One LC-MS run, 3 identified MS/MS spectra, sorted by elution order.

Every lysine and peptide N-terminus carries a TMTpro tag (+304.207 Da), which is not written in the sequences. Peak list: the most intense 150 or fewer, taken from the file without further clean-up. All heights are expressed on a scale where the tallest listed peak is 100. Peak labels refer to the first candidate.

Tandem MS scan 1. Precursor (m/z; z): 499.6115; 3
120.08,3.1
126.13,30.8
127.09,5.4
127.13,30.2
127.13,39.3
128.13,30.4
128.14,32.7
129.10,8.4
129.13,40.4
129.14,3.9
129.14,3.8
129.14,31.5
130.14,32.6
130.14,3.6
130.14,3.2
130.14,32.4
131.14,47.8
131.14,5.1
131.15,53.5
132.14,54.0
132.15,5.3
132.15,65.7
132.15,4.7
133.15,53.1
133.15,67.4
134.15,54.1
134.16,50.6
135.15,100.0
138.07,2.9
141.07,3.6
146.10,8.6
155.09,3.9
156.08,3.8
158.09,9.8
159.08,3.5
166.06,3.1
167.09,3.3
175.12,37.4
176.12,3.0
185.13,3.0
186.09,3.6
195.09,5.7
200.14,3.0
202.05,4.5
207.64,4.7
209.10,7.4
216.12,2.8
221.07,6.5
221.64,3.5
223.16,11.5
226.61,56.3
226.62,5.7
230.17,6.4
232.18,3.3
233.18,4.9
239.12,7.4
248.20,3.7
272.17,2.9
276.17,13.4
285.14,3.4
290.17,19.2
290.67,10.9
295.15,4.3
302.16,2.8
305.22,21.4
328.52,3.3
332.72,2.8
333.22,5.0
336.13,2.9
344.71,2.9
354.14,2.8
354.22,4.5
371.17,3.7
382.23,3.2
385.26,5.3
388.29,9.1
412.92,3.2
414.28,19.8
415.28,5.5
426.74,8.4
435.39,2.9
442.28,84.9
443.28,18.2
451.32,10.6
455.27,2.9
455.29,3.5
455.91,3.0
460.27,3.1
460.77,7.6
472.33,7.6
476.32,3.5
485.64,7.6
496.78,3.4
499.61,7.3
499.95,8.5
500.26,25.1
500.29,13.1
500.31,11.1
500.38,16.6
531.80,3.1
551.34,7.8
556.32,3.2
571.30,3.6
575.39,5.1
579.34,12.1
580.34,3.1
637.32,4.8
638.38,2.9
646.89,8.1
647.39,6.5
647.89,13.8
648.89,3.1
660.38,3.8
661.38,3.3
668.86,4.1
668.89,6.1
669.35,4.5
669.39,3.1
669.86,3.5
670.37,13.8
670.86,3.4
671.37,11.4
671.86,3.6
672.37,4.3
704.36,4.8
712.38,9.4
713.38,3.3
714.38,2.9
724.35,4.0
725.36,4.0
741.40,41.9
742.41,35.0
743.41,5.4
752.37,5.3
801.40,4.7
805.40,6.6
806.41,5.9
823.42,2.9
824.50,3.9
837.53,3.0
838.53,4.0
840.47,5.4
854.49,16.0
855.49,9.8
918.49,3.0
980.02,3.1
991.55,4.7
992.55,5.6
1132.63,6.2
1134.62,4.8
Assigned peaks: y(1) = 175.12; y(7) = 805.40; y(8) = 918.49; b(1) = 442.28; b(1)^2 = 221.64; b(2) = 579.34; b(2)^2 = 290.17; b(4)^2 = 382.23; b(7)^2 = 531.80; y(1)-NH3 = 158.09; y(5)-CH4SO = 556.32; y(6)-CH4SO = 670.37; y(7)-CH4SO = 741.40; y(8)-CH4SO = 854.49; y(9)-CH4SO = 991.55; a(1) = 414.28; a(2) = 551.34; internal ANAN = 371.17; intact tag = 305.22; tag reporter = 126.13; tag reporter = 127.13; tag reporter = 127.13; tag reporter = 128.13; tag reporter = 128.14; tag reporter = 129.13; tag reporter = 129.14; tag reporter = 129.14; tag reporter = 129.14; tag reporter = 130.14; tag reporter = 130.14; tag reporter = 130.14; tag reporter = 130.14; tag reporter = 131.14; tag reporter = 131.14; tag reporter = 131.15; tag reporter = 132.14; tag reporter = 132.15; tag reporter = 132.15; tag reporter = 132.15; tag reporter = 133.15; tag reporter = 133.15; tag reporter = 134.15; tag reporter = 134.16; tag reporter = 135.15; y(1) 13C = 176.12; b(2)^2 13C = 290.67; a(1) 13C = 415.28; b(1) 13C = 443.28; b(2) 13C = 580.34; y(6)-CH4SO 13C = 671.37; y(6)-CH4SO 13C2 = 672.37; y(7)-CH4SO 13C = 742.41; y(7)-CH4SO 13C2 = 743.41; y(7) 13C = 806.41; y(8)-CH4SO 13C = 855.49; y(9)-CH4SO 13C = 992.55
Candidate sequences:
- HHIANANLM(+15.99)R, probability 99%
Molecular formula: C57[13C]7H106N20[15N]2O17S; Neutral mass: 1495.813 Da

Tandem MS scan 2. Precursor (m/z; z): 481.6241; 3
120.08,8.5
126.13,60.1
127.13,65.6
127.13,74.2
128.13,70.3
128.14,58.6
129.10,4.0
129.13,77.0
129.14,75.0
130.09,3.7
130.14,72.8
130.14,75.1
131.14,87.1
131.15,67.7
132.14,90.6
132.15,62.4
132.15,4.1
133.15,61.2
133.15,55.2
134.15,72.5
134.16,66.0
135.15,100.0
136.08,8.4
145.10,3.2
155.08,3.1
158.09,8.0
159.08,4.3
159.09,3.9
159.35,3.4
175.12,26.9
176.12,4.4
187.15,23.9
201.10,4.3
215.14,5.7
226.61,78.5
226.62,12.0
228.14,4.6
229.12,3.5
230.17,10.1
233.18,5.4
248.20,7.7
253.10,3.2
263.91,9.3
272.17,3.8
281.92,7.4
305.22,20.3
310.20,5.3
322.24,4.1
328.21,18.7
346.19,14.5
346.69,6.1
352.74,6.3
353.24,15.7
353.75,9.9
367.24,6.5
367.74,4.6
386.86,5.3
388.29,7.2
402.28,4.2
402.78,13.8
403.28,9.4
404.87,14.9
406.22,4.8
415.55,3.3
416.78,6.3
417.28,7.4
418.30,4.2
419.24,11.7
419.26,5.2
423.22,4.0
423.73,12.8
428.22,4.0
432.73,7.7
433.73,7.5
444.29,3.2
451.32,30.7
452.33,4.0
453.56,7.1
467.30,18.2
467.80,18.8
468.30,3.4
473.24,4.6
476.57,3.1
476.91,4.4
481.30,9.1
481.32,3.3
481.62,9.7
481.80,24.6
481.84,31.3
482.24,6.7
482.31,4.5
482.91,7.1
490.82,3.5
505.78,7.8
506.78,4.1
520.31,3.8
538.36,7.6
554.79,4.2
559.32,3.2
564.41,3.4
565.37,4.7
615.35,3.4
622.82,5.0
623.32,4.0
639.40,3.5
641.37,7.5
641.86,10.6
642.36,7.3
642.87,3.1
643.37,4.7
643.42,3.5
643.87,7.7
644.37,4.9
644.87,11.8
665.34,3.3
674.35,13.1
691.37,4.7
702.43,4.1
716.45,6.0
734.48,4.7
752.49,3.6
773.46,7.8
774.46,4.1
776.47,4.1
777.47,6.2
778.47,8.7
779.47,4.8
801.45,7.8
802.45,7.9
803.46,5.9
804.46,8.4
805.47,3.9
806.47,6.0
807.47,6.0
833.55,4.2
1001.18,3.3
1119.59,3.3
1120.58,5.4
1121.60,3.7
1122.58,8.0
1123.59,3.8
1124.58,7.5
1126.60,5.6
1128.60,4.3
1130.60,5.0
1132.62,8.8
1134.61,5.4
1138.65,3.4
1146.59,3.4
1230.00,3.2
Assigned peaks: y(1) = 451.32; y(2) = 538.36; y(3) = 639.40; y(4) = 752.49; b(3) = 691.37; b(3)^2 = 346.19; b(4) = 804.46; y(4)-H2O = 734.48; b(2)-NH3 = 559.32; b(3)-NH3 = 674.35; a(4) = 776.47; parent^3 = 481.62; intact tag = 305.22; tag reporter = 126.13; tag reporter = 127.13; tag reporter = 127.13; tag reporter = 128.13; tag reporter = 128.14; tag reporter = 129.13; tag reporter = 129.14; tag reporter = 130.14; tag reporter = 130.14; tag reporter = 131.14; tag reporter = 131.15; tag reporter = 132.14; tag reporter = 132.15; tag reporter = 132.15; tag reporter = 133.15; tag reporter = 133.15; tag reporter = 134.15; tag reporter = 134.16; tag reporter = 135.15; b(3)^2 13C = 346.69; y(1) 13C = 452.33; b(4) 13C = 805.47
Candidate sequences:
- RDDLTSK, probability 90%
Molecular formula: C49[13C]14H109N13[15N]4O20; Neutral mass: 1441.850 Da

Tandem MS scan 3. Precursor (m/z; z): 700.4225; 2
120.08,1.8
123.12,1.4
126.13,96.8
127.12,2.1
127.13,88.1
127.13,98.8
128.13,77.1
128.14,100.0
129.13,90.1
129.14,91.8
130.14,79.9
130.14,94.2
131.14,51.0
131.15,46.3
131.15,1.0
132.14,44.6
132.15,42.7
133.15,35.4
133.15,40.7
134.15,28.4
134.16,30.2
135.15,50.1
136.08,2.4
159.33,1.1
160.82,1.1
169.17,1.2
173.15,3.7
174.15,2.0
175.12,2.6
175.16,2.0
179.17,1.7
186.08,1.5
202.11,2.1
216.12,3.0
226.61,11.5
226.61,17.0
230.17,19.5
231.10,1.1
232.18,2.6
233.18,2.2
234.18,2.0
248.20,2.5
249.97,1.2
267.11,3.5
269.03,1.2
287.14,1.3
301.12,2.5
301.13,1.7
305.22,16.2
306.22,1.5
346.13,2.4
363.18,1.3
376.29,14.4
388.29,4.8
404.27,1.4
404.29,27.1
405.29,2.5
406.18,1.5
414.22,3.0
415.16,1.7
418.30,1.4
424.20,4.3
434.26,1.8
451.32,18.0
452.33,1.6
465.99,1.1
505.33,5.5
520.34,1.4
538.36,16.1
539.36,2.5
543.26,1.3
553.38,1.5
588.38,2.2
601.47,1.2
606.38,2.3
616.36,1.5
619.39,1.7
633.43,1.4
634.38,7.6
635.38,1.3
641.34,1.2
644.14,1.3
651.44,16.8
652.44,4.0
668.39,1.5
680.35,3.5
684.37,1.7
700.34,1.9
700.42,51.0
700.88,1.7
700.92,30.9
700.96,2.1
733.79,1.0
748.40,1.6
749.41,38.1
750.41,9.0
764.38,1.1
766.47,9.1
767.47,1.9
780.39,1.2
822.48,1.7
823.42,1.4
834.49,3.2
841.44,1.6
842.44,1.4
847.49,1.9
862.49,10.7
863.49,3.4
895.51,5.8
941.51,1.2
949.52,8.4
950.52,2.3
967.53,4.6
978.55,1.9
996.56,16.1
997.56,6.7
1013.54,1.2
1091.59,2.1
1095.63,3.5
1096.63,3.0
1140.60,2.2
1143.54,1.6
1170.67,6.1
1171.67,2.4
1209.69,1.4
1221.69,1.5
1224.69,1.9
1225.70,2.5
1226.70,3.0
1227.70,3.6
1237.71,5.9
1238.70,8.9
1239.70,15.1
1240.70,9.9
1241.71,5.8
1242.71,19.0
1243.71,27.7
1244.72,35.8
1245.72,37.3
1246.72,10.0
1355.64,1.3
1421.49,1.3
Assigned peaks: y(1) = 451.32; y(2) = 538.36; y(3) = 651.44; y(4) = 766.47; y(5) = 895.51; y(6) = 996.56; b(1) = 404.29; b(2) = 505.33; b(3) = 634.38; b(4) = 749.41; b(5) = 862.49; b(6) = 949.52; y(2)-H2O = 520.34; y(3)-H2O = 633.43; y(6)-H2O = 978.55; b(3)-H2O = 616.36; a(1) = 376.29; a(3) = 606.38; a(5) = 834.49; parent^2 = 700.42; internal TED = 346.13; intact tag = 305.22; tag reporter = 126.13; tag reporter = 127.12; tag reporter = 127.13; tag reporter = 127.13; tag reporter = 128.13; tag reporter = 128.14; tag reporter = 129.13; tag reporter = 129.14; tag reporter = 130.14; tag reporter = 130.14; tag reporter = 131.14; tag reporter = 131.15; tag reporter = 131.15; tag reporter = 132.14; tag reporter = 132.15; tag reporter = 133.15; tag reporter = 133.15; tag reporter = 134.15; tag reporter = 134.16; tag reporter = 135.15; intact tag 13C = 306.22; b(1) 13C = 405.29; y(1) 13C = 452.33; y(2) 13C = 539.36; b(3) 13C = 635.38; y(3) 13C = 652.44; parent^2 13C = 700.92; b(4) 13C = 750.41; y(4) 13C = 767.47; b(5) 13C = 863.49; b(6) 13C = 950.52; y(6) 13C = 997.56
Candidate sequences:
- VTEDLSK, probability 99%
Molecular formula: C49[13C]14H108N10[15N]4O20; Neutral mass: 1398.830 Da

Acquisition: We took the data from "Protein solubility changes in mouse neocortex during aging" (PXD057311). The sample analysed here came from Mus musculus. The study examines how protein solubility changes in mouse neocortex during aging, profiling the insoluble proteome (insolubilome) as a readout of proteostasis. Neocortex tissue fractions from mice of different ages were labelled with 18-plex TMT, pooled and fractionated, so every run contains all conditions. Recorded for this sample: run type: fraction series; material: neocortex; fraction: basic pH fraction 64. Proteolytic enzyme: trypsin. Tandem mass spectra were obtained on Orbitrap Exploris 480 by means of HCD fragmentation.